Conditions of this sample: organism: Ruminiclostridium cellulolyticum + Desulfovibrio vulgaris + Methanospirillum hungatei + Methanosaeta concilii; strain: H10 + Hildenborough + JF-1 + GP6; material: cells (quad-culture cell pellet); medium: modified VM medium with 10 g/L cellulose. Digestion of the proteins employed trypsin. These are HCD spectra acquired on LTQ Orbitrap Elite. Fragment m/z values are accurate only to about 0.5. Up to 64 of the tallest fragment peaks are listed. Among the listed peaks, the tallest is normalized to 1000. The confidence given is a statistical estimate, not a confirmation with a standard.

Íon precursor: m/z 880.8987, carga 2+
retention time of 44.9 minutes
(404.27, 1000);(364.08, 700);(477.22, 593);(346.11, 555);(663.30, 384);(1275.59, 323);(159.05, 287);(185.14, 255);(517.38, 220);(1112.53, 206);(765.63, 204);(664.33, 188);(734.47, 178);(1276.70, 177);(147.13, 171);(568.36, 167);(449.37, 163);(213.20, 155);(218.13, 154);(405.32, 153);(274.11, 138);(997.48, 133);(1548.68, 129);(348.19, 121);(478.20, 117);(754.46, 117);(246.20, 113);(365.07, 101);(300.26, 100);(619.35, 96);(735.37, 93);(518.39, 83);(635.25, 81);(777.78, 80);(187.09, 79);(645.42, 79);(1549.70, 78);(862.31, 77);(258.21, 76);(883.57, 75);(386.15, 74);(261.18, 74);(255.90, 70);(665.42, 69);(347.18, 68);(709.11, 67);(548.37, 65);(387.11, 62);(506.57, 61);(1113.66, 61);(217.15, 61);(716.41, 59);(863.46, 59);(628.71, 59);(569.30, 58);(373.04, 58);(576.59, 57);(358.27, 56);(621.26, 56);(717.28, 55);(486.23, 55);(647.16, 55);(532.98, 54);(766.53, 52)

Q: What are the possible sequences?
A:
1) LVSWYDNEWGYSNK (near certain, 98%)

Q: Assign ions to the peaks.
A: 147.13 y1, 159.05 imm(W), 185.14 a2, 213.20 b2, 261.18 y2, 300.26 b3, 348.19 y3, 486.23 b4, 568.36 y5, 569.30 y5 isotope, 621.26 a5, 754.46 y6, 883.57 y7, 997.48 y8, 1112.53 y9, 1113.66 y9 isotope, 1275.59 y10, 1276.70 y10 isotope, 1548.68 y12, 1549.70 y12 isotope

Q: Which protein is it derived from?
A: Glyceraldehyde-3-phosphate dehydrogenase (Ccel_2275, B8I4V8, Ruminiclostridium cellulolyticum), residues 309 to 322.

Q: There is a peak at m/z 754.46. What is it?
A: The m/z 754.46 peak is y6, meaning the last 6 residues (WGYSNK), charge 1+.

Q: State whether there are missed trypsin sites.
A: Zero missed sites.

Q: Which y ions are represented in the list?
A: y1, y2, y3, y5, y6, y7, y8, y9, y10 and y12.